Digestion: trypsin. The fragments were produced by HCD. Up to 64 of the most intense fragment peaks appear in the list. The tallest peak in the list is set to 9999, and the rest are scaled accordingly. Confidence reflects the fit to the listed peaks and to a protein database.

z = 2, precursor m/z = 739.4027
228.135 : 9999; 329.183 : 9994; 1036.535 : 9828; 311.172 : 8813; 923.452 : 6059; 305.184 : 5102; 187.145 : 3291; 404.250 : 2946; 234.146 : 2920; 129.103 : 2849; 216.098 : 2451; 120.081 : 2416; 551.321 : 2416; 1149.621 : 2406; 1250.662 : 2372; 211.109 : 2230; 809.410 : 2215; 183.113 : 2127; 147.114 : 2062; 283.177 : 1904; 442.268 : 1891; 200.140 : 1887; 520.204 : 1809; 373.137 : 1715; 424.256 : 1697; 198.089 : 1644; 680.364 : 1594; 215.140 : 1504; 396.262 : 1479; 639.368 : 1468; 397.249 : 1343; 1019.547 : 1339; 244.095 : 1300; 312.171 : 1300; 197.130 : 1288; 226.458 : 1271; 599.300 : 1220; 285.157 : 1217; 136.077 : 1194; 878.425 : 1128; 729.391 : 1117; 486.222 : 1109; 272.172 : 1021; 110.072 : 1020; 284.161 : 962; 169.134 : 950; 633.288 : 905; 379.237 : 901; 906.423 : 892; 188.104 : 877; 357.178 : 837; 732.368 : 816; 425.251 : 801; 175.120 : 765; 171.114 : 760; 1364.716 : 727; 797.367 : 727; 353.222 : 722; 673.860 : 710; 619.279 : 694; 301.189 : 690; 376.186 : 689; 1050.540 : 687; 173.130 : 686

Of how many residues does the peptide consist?
It has 13 residues.

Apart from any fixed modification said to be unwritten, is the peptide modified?
No, none to report.

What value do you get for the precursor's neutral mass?
It is 1476.791 Da, since (m/z − 1.00728) × 2 gives that value.

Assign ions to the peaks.
147.114,y1
234.146,y2
305.184,y3
404.250,y4
551.321,y5
680.364,y6
809.410,y7
923.452,y8
1036.535,y9
1149.621,y10
1250.662,y11
1364.716,y12
228.135,b2
329.183,b3
442.268,b4
129.103,y1-H2O
906.423,y8-NH3
673.860,y12-H2O++
211.109,b2-NH3
311.172,b3-H2O
424.256,b4-H2O
200.140,a2
301.189,a3
171.114,VA internal
187.145,TI-CO internal
188.104,NT-CO internal
197.130,TI-H2O internal
198.089,NT-H2O internal
215.140,TI internal
216.098,NT internal
244.095,NE internal
357.178,LNE internal
373.137,NEE internal
376.186,EFV internal
486.222,LNEE internal
520.204,NEEF internal
120.081,immonium F

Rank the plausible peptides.
INTILNEEFVASK, probability 0.90

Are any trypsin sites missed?
There are none.

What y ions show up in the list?
y1, y2, y3, y4, y5, y6, y7, y8, y9, y10, y11 and y12.

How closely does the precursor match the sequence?
The calculated value is m/z 739.3985, and the resulting error is +5.7 ppm.